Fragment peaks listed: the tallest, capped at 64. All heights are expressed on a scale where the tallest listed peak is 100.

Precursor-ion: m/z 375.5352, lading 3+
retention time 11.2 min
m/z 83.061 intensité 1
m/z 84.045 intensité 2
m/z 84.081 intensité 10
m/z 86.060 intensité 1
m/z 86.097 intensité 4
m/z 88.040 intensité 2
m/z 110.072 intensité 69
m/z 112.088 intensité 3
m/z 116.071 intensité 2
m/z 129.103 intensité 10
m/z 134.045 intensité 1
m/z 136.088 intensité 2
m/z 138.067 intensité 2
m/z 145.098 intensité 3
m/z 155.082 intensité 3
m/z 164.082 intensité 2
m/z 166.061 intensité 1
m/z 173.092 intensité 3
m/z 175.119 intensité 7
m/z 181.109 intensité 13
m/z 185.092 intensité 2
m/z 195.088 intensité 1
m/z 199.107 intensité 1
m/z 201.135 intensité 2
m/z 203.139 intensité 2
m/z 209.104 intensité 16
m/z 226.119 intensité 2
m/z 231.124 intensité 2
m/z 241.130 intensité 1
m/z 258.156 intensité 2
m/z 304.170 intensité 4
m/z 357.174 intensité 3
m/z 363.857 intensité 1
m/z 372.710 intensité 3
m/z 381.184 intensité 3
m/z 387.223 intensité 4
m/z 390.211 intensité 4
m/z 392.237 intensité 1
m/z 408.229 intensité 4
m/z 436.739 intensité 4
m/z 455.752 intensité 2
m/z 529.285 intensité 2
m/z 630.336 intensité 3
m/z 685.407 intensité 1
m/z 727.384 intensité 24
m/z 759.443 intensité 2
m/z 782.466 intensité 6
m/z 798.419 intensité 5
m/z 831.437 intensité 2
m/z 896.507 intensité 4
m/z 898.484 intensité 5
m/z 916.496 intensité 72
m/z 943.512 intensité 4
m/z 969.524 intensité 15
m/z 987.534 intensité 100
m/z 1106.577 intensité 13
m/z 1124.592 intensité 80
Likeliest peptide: HATAPTRGSAR
Reliability: very high
Mods: none
Formula: C45H77N19O15
Cleavages seen: 6 of 10
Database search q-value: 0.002
Source protein: Deoxyuridine 5'-triphosphate nucleotidohydrolase, mitochondrial (DUT, P33316)
Position in protein: 122-132
Measured neutral mass: 1123.584 Da
Order not shown by the fragments: P5-R7, G8-A10
Identified fragments: y1 (175.119) | y4 (390.211) | y7++ (372.710) | y8++ (408.229) | y9 (916.496) | y10 (987.534) | b2 (209.104) | y5-NH3 (529.285) | y6-NH3 (630.336) | y7-NH3 (727.384) | y8-NH3 (798.419) | y9-H2O (898.484) | y10-H2O (969.524) | a2 (181.109) | precursor (1124.592) | internal-AT-CO (145.098) | internal-AT-H2O (155.082) | internal-AT (173.092) | internal-PT (199.107) | internal-TR (258.156) | imm(H) (110.072) | imm(R-NH3) (112.088)

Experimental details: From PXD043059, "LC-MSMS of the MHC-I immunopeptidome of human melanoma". Sample organism: Homo sapiens. Recorded for this sample: extract: MHC class I immunoprecipitated peptides. No protease was used to prepare these peptides. Instrument of acquisition: orbitrap.